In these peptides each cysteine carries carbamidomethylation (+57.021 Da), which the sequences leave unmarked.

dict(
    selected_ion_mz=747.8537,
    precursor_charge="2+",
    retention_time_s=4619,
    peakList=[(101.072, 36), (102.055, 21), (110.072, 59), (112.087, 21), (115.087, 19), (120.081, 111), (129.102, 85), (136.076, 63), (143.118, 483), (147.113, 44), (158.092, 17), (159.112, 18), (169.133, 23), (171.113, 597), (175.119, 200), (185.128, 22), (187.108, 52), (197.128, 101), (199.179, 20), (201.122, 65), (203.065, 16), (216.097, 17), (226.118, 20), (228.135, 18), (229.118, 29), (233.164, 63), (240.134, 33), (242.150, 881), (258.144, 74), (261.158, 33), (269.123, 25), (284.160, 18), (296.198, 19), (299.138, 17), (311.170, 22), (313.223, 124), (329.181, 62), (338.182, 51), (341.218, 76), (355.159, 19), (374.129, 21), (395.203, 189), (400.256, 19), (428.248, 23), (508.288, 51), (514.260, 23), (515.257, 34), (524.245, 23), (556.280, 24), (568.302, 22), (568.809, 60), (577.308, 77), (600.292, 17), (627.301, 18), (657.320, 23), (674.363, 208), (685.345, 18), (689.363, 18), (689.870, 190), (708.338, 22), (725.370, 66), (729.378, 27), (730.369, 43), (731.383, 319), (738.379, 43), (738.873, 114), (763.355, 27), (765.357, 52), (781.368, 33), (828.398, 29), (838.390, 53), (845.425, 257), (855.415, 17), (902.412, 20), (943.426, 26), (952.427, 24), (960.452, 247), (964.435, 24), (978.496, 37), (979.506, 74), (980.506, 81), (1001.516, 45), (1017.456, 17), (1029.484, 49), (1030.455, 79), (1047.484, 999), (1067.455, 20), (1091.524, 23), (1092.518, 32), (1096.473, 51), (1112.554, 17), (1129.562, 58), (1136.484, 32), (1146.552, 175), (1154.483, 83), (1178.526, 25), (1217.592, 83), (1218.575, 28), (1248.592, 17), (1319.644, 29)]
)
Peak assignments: 175.119 = y1, 338.182 = y2, 395.203 = y3, 508.288 = y4, 781.368 = y6, 838.390 = y7, 952.427 = y8, 1067.455 = y9, 1154.483 = y10, 171.113 = b2, 242.150 = b3, 341.218 = b4, 428.248 = b5, 657.320 = b7, 158.092 = y1-NH3, 1136.484 = y10-H2O, 143.118 = a2, 313.223 = a4, 400.256 = a5, 240.134 = internal AVS-H2O, 258.144 = internal AVS, 374.129 = internal SDNG, 112.087 = immonium R-NH3, 136.076 = immonium Y
Top hit: GLAVSDNGP(ox)CLGYR (prob. 75%)
Observed mass: 1493.693 Da

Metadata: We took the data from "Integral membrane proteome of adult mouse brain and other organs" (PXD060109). Sample from Mus musculus. Conditions of this sample: genotype: wild type; material: intestine; extract: integral membrane fraction (carbonate-extracted); time: adult. Protein digestion was performed with trypsin.